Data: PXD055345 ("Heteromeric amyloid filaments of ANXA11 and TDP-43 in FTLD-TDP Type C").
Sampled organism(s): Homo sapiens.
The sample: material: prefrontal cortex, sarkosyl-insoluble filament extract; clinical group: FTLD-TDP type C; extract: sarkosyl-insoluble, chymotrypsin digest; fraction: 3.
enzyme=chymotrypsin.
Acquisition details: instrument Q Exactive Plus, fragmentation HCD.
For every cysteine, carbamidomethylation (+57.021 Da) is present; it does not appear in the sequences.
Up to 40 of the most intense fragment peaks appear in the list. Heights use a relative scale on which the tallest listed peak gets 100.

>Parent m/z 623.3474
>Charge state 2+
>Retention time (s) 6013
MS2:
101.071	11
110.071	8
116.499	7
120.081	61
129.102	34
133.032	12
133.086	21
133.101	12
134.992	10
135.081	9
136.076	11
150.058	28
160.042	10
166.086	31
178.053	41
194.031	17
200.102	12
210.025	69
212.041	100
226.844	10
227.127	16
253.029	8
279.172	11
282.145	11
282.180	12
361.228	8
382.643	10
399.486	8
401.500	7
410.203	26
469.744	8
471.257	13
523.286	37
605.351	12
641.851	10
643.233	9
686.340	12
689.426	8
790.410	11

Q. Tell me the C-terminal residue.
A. F, that is, phenylalanine.

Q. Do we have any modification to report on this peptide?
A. Yes, namely cyclisation to pyroglutamate on the N-terminus.

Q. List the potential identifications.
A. [-17.0265]-QVAQLYPIAIF
Probability correct: 99%
Competing matches: none close

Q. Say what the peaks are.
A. 101.071 is Q immonium | 120.081 is F immonium | 136.076 is Y immonium | 166.086 is y1 | 279.172 is y2 | 282.145 is b3 | 282.180 is internal PIA | 410.203 is b4 | 523.286 is b5

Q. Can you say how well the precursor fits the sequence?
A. The theoretical m/z is 623.3475, which gives an error of -0.2 ppm.

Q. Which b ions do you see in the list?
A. b3, b4 and b5.

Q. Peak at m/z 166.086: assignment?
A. At m/z 166.086 the ion is y1, which denotes the last residue (F), charge 1+.